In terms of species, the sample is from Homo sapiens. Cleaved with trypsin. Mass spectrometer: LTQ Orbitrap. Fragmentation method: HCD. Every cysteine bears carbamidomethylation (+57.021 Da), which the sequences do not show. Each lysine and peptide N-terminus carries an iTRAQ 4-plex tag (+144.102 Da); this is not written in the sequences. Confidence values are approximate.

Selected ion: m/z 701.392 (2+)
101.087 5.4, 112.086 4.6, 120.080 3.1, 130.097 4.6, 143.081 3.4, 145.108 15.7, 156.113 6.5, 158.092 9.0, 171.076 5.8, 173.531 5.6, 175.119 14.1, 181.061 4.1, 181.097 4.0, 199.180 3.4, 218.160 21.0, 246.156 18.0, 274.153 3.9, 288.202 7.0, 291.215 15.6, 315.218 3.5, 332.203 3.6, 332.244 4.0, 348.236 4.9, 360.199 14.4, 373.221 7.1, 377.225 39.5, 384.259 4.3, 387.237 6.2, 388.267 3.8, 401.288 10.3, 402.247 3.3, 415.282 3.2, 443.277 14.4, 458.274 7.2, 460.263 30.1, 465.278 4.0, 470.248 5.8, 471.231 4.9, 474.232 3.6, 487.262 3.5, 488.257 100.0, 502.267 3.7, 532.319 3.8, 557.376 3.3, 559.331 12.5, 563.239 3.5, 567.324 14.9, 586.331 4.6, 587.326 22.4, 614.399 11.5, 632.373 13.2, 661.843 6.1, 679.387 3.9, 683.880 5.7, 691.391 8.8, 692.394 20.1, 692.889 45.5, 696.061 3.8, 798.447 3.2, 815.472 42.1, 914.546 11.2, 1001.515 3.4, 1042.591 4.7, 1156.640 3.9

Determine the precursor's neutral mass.
From (m/z − 1.00728) × 2 we get 1400.769 Da.

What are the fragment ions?
175.119 -> y1; 288.202 -> y2; 401.288 -> y3; 557.376 -> y5; 614.399 -> y6; 815.472 -> y8; 914.546 -> y9; 1042.591 -> y10; 1156.640 -> y11; 246.156 -> b1; 360.199 -> b2; 488.257 -> b3; 587.326 -> b4; 1001.515 -> b9; 158.092 -> y1-NH3; 384.259 -> y3-NH3; 798.447 -> y8-NH3; 470.248 -> b3-H2O; 471.231 -> b3-NH3; 218.160 -> a1; 332.203 -> a2; 460.263 -> a3; 559.331 -> a4; 692.394 -> precursor-H2O^2; 692.889 -> precursor-NH3^2; 112.086 -> immonium R-NH3; 145.108 -> intact tag

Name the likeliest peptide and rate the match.
TNQVNSGGVLLR
Posterior probability: 90%

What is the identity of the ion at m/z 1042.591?
For m/z 1042.591, the assignment is y10: the last 10 residues (QVNSGGVLLR), charge 1+.

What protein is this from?
Complement C1q subcomponent subunit C (C1QC, P02747), residues 199 to 210.

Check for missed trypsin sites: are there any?
None present.